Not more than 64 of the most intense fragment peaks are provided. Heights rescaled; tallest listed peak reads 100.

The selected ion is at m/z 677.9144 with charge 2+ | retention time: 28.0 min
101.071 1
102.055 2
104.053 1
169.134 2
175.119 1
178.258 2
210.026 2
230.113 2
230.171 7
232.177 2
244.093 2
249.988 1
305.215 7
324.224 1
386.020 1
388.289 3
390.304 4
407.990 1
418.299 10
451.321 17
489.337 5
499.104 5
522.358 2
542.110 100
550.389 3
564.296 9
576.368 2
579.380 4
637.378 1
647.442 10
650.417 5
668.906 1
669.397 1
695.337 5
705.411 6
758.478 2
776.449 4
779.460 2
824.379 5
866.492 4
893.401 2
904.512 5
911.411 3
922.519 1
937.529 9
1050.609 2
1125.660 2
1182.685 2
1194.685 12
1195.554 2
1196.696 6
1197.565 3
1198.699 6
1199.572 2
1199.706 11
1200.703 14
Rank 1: [TMTpro]-IASEAQK[TMTpro] [likely, 75%] or [TMTpro]-LASEAQK[TMTpro] [long shot, 20%]
Leucine and isoleucine cannot be told apart here.
Precursor neutral mass: 1353.814 Da
Marked peaks, assuming the first: 101.071 (imm(Q)), 102.055 (imm(E)), 305.215 (intact tag), 390.304 (a1+), 418.299 (b1+), 451.321 (y1+), 489.337 (b2+), 576.368 (b3+), 579.380 (y2+), 650.417 (y3+), 668.906 (precursor-H2O++), 669.397 (precursor-NH3++), 705.411 (b4+), 776.449 (b5+), 779.460 (y4+), 866.492 (y5+), 904.512 (b6+), 937.529 (y6+)

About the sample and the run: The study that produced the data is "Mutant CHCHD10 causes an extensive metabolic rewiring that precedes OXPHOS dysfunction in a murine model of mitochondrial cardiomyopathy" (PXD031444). This sample is of Mus musculus origin. Recorded for this sample: material: heart. Digested with trypsin. Spectra from Orbitrap Fusion Lumos, fragmentation method HCD.